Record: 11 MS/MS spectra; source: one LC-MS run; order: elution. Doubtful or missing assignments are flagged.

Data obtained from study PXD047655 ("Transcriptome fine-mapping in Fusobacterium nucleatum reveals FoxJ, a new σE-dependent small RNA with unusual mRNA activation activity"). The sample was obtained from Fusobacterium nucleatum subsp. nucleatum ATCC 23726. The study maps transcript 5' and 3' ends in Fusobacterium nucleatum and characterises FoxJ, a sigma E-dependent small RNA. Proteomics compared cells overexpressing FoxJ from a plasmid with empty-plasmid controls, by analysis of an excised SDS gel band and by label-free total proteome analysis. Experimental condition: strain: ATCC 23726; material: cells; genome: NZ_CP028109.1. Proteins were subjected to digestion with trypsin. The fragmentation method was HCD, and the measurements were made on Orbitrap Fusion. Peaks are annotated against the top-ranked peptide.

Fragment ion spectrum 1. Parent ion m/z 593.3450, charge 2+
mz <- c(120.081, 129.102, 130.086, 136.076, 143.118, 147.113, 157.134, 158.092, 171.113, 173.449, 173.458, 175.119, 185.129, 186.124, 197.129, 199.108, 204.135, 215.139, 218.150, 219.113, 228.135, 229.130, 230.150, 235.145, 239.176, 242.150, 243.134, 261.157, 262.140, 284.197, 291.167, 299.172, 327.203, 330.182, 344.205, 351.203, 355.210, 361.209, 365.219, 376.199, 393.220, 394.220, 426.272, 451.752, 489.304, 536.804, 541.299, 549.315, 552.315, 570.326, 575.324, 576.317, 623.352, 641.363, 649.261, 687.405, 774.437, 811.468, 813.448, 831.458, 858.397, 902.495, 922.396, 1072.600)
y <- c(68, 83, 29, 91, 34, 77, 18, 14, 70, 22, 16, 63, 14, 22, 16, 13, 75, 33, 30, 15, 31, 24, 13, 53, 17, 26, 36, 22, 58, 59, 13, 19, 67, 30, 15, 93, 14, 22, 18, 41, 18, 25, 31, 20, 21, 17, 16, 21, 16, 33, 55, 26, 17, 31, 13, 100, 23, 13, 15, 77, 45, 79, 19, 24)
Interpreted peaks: y6 at 687.405, y1-18 at 129.102, y9 at 902.495, y1 at 147.113, y8 at 831.458, b2 at 171.113, int(PTK) at 327.203, b3 at 284.197, y2 at 262.140, a2 at 143.118, int(PTKV) at 426.272, y1-17 at 130.086, int(GLA) at 242.150, y11 at 1072.600, y7 at 774.437, y3 at 361.209, y4 at 489.304, y9^2 at 451.752, int(GLAG) at 299.172, y11^2 at 536.804, int(PTKVN[+0.9840]) at 541.299, y8-18 at 813.448, y6^2 at 344.205
Peptide: IGLAGSPTKVN[+0.9840]K
Estimated probability: 98%
Modified residues: deamidation on N11
Share of listed intensity explained: 44%
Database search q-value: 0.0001

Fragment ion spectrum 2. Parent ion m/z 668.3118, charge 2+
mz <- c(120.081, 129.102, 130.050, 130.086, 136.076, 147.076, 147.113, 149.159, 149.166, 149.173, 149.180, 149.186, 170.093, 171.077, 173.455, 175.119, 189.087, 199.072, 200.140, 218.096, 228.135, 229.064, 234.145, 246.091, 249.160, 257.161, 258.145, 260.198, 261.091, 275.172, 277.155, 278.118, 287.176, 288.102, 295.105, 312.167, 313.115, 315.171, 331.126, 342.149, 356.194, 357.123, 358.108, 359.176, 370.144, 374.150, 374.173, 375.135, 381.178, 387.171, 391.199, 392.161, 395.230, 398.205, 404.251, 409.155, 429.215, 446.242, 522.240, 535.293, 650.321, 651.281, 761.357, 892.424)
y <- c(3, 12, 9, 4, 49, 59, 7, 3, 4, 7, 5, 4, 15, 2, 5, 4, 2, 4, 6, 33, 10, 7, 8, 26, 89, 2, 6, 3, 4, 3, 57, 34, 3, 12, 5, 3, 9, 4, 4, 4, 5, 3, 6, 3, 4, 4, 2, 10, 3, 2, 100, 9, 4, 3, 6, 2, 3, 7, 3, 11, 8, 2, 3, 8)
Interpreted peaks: y1-18 at 129.102, y5 at 535.293, b3-18 at 313.115, y6 at 650.321, y8 at 892.424, y2 at 234.145, y1 at 147.113, y4 at 404.251, b2-18 at 199.072, b3 at 331.126, y1-17 at 130.086, y7-17 at 761.357, y7-17^2 at 381.178, a2 at 189.087
Peptide: ESNINQN[+0.9840]MGLSK
Estimated probability: 90%
Modified residues: deamidation on N7
Share of listed intensity explained: 12%
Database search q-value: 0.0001

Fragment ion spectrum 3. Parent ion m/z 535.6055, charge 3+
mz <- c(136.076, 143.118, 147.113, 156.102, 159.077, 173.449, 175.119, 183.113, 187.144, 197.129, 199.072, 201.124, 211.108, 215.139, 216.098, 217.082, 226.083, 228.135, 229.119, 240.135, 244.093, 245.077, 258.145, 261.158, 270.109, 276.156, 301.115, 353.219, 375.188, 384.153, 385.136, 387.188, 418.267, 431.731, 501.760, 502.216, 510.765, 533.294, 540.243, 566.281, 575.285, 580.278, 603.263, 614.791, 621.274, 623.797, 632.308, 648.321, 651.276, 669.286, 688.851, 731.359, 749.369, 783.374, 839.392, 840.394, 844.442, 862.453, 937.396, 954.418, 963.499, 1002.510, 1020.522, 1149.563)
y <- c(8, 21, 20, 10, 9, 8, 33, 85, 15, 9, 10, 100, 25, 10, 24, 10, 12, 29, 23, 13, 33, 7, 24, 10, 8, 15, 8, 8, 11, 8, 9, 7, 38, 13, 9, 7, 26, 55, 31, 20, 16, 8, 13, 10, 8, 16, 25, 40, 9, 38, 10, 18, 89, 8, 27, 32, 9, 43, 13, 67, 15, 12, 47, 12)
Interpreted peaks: a2 at 201.124, y6 at 749.369, y4 at 533.294, y9 at 1020.522, y7 at 862.453, y5 at 648.321, y3 at 418.267, int(NE) at 244.093, int(IN) at 228.135, y9^2 at 510.765, b2-18 at 211.108, y11^2 at 632.308, y2-18 at 258.145, int(NE-28) at 216.098, b2 at 229.119, y1 at 147.113, y10-18^2 at 566.281, y6-18 at 731.359, y10^2 at 575.285, y11-17^2 at 623.797, int(TL-28) at 187.144, y8 at 963.499, y2 at 276.156, y7^2 at 431.731, y10 at 1149.563, int(NE-18) at 226.083, y9-18 at 1002.510, y6^2 at 375.188, int(TL) at 215.139, y12^2 at 688.851, int(TD-18) at 199.072, int(TD) at 217.082, int(TL-18) at 197.129, int(GT) at 159.077, y7-18 at 844.442, y9-18^2 at 501.760, int(NEG) at 301.115, int(DK[+14.0157]E) at 387.188, int(DDK[+14.0157]E) at 502.216
Peptide: EVINEGTLTDDK[+14.0157]EK
Estimated probability: 90%
Modified residues: methylation on K12
Share of listed intensity explained: 65%
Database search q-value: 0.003

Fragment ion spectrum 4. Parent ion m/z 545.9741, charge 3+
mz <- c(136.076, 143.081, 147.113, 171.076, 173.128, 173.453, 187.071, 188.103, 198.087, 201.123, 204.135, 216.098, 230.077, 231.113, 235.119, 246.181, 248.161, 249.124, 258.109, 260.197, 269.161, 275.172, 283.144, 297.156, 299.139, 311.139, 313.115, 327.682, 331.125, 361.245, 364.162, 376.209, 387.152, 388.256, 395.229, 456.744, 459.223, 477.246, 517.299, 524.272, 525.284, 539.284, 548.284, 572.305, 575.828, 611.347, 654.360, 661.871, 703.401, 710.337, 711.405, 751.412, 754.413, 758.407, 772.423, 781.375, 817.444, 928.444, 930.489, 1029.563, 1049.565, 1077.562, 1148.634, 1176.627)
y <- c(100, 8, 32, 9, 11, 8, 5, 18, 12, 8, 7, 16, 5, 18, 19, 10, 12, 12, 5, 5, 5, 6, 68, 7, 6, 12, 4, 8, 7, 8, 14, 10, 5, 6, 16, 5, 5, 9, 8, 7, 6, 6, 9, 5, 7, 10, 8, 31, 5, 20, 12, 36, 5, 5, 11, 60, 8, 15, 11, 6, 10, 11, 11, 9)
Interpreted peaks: y7 at 751.412, y1 at 147.113, a2 at 173.128, b7 at 772.423, y7^2 at 376.209, y5 at 517.299, y6^2 at 327.682, y6 at 654.360, b2 at 201.123, y2 at 204.135, y3 at 275.172, y4 at 388.256, b7-18 at 754.413
Peptide: ISLKN[+0.9840]NTIPHEIAGK
Estimated probability: 55%
Alternative assignments: ISLKNN[+0.9840]TIPHEIAGK, 40%

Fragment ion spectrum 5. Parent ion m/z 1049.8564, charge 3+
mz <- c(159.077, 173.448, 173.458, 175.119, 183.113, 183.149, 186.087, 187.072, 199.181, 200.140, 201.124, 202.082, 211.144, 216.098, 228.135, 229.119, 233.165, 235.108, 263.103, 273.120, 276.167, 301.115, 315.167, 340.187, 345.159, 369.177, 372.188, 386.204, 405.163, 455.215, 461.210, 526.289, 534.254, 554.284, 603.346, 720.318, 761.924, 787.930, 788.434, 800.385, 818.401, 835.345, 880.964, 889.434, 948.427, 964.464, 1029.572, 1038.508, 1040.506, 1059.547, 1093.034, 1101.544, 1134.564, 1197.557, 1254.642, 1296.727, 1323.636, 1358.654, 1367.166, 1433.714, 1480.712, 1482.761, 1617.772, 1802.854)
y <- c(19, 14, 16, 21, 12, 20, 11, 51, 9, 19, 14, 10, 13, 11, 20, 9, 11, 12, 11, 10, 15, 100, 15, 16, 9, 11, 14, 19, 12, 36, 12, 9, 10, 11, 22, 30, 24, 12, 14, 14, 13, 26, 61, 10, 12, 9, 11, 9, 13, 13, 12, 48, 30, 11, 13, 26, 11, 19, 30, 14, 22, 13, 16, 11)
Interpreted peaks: y22^2 at 1101.544, y8 at 720.318, y9 at 835.345, y2-18 at 200.140, b3 at 315.167, y2-17 at 201.124, b4 at 372.188, y10 at 948.427, y22-17^2 at 1093.034, y26-17^2 at 1323.636, y6 at 534.254, b2 at 202.082
Peptide: NSIGIQVYAPPANNPNTVIHVIN[+0.9840]GESGDGAK
Estimated probability: 90%
Modified residues: deamidation on N23
Share of listed intensity explained: 19%
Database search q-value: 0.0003

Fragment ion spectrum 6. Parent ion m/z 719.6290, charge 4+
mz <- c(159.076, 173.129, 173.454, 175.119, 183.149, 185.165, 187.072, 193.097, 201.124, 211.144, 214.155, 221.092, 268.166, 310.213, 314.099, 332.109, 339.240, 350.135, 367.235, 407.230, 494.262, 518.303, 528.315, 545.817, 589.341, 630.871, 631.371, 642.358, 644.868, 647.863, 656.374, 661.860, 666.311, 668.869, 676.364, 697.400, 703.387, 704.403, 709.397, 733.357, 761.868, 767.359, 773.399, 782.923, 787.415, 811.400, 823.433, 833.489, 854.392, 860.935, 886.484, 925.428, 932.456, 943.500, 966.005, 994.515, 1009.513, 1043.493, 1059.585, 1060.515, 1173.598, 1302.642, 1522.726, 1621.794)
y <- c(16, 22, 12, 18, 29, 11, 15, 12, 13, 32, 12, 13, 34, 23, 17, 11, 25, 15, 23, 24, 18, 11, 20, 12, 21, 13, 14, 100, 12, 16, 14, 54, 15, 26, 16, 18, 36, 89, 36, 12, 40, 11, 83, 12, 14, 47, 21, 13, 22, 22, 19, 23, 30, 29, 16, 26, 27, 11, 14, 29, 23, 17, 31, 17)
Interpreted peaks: y15^2 at 811.400, y14^2 at 761.868, y7 at 703.387, int(IGP) at 268.166, y14 at 1522.726, y9 at 932.456, y10 at 1060.515, b13-17^2 at 668.869, y19^2 at 994.515, int(PLV) at 310.213, int(GPLV) at 367.235, y11 at 1173.598, y16^2 at 860.935, y6 at 589.341, y1 at 175.119, y15 at 1621.794, y12 at 1302.642, y18^2 at 966.005, int(GYE) at 350.135, y13^2 at 733.357, y10-17 at 1043.493, y5 at 518.303
Peptide: NKATVNM[+15.9949]IGPLVVGYEIQNDNAGSGK[+14.0157]R
Estimated probability: 85%
Modified residues: oxidation on M7 and methylation on K26
Share of listed intensity explained: 34%
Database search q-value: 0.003

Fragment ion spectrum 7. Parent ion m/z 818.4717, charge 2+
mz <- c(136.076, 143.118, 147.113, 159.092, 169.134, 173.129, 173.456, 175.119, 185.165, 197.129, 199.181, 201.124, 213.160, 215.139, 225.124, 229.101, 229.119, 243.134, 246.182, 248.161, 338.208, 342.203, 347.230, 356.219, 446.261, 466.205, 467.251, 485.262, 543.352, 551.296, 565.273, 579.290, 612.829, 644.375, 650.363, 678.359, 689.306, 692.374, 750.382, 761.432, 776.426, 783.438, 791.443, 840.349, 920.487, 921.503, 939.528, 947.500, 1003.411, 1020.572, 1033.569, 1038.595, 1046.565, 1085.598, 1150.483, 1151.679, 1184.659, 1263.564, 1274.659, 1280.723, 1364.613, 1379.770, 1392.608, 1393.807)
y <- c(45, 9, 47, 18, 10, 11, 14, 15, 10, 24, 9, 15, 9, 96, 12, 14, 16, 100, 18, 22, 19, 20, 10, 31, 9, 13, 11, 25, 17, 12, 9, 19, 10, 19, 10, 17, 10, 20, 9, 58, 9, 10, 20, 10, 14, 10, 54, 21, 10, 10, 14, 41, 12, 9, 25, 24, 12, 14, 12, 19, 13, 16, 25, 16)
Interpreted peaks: b2 at 243.134, a2 at 215.139, y8 at 939.528, y1 at 147.113, y9 at 1038.595, b3 at 356.219, b4 at 485.262, y10 at 1151.679, y2 at 248.161, int(ELV) at 342.203, b3-18 at 338.208, y11 at 1280.723, y12 at 1393.807, int(DI) at 229.119, int(DI-28) at 201.124, int(GVH[+57.0215]D) at 466.205, b2-18 at 225.124, b4-18 at 467.251, int(LV-28) at 185.165, y6 at 783.438, int(LV) at 213.160
Peptide: EILELVGVH[+57.0215]DILTK
Estimated probability: 70%

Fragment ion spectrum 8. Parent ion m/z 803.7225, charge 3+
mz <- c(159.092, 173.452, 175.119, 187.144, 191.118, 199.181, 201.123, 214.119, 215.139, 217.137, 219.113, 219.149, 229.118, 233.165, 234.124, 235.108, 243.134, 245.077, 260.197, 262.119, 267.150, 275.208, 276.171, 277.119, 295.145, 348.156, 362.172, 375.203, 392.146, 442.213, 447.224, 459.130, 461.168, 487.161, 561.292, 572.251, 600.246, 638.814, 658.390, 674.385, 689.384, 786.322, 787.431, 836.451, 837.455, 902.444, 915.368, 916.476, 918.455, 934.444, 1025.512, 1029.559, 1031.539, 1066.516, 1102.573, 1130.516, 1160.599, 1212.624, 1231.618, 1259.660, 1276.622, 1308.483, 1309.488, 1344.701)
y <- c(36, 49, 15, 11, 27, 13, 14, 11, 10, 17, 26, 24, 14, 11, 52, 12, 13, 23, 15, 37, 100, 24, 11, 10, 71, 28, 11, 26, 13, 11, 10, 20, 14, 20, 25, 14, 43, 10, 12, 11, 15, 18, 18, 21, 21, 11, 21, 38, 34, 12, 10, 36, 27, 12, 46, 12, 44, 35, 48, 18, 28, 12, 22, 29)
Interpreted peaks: a2 at 267.150, b2 at 295.145, y10-64 at 1212.624, y10 at 1276.622, y2 at 275.208, y15^2 at 934.444, y15-64^2 at 902.444, b3 at 442.213, y10^2 at 638.814
Peptide: FFFVDEFSLPELREDM[+15.9949]DKK with an M+1 precursor
Estimated probability: 65%

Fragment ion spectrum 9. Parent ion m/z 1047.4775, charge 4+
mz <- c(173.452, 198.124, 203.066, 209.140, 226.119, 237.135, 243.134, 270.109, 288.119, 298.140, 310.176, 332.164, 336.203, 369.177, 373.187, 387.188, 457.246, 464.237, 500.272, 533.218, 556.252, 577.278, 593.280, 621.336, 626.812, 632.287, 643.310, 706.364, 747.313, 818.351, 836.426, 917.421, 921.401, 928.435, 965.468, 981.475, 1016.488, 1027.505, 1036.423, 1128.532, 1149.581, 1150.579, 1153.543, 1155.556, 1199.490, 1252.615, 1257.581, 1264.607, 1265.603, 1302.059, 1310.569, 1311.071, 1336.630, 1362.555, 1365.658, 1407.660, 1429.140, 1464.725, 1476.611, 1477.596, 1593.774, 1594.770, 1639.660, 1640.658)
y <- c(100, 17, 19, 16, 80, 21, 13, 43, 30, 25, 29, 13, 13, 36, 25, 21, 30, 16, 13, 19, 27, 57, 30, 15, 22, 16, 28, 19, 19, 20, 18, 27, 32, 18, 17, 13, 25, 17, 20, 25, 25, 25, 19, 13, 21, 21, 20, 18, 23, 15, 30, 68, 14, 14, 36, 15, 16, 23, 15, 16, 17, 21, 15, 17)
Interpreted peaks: y21^2 M+1 at 1311.071, y7 at 921.401, y21^2 at 1310.569, y3 at 457.246, y2 at 310.176, y5 at 643.310, int(PYGTH) at 556.252, b3-18 at 298.140, int(PQF) at 373.187, b23-18^2 at 1265.603, y9 at 1199.490, y8 at 1036.423, int(PQFC[+57.0215]) at 533.218, b2 at 203.066, int(PQFC[+57.0215]VD) at 747.313, y12 M+1 at 1640.658, int(PQFC[+57.0215]V) at 632.287, y12 at 1639.660, y21-17^2 at 1302.059, y10 at 1362.555, int(VVH) at 336.203
Peptide: N[+0.9840]SIPQFC[+57.0215]VDAVVHVPYGTHPSQLYNYYDYDADFYK
Estimated probability: 80%

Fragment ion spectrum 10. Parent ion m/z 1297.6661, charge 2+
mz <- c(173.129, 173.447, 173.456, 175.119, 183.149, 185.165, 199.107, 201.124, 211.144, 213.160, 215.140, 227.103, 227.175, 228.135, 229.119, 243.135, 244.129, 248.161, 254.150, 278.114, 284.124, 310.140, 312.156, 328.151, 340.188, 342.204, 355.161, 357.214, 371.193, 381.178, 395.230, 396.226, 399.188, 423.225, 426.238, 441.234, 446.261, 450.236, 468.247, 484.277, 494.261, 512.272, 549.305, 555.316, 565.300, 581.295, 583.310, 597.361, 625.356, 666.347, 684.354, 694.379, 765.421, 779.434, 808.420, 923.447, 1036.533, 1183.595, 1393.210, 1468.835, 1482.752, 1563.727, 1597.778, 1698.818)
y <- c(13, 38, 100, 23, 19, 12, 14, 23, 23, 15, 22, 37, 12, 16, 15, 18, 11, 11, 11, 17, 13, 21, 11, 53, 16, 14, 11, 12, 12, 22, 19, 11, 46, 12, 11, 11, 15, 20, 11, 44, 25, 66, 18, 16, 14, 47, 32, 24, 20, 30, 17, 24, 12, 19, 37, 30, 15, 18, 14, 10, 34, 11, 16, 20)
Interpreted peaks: b5 at 512.272, int(PET) at 328.151, y5 at 581.295, int(PETA) at 399.188, a5 at 484.277, y7 at 808.420, y13 at 1482.752, int(PETALA) at 583.310, y8 at 923.447, b5-18 at 494.261, a6 at 597.361, y6 at 694.379, b2 at 211.144, int(PET-18) at 310.140, b6 at 625.356, y15 at 1698.818, y3 at 395.230, a2 at 183.149, b8-18 at 779.434, y10 at 1183.595, b3 at 340.188, y14 at 1597.778, y9 at 1036.533, b4-18 at 423.225, int(TALA) at 357.214, b4 at 441.234, y2 at 248.161
Peptide: IPETALATVTN[+0.9840]GEIFLDNLGEFTK
Estimated probability: 90%
Modified residues: deamidation on N11
Share of listed intensity explained: 51%

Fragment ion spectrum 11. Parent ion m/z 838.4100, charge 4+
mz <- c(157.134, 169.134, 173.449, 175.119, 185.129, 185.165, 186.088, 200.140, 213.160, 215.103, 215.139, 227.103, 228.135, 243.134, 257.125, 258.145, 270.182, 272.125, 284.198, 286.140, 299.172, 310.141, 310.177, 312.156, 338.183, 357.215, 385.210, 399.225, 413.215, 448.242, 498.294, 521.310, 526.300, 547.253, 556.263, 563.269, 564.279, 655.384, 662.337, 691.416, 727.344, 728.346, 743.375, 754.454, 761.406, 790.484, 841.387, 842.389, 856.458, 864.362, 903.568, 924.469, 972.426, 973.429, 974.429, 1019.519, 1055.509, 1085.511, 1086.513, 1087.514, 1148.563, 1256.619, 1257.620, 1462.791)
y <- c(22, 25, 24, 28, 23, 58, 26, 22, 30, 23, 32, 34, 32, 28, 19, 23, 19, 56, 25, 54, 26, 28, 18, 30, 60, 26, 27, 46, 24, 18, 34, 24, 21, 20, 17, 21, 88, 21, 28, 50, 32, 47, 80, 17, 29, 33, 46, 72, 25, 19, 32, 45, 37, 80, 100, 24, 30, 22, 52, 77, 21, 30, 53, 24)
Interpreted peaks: y7 at 743.375, a2 at 215.139, b2 at 243.134, y8 at 856.458, y9 at 1019.519, y10 at 1148.563, y2 at 310.177
Peptide: LEPSSFAMNELSELNLPETVEYIGASAFYK with an M+1 precursor
Estimated probability: 45%
Alternative assignments: LEPSSFAMNELSELN[+0.9840]LPETVEYIGASAFYK, 10%; LEPSSFAMN[+0.9840]ELSELNLPETVEYIGASAFYK, 5%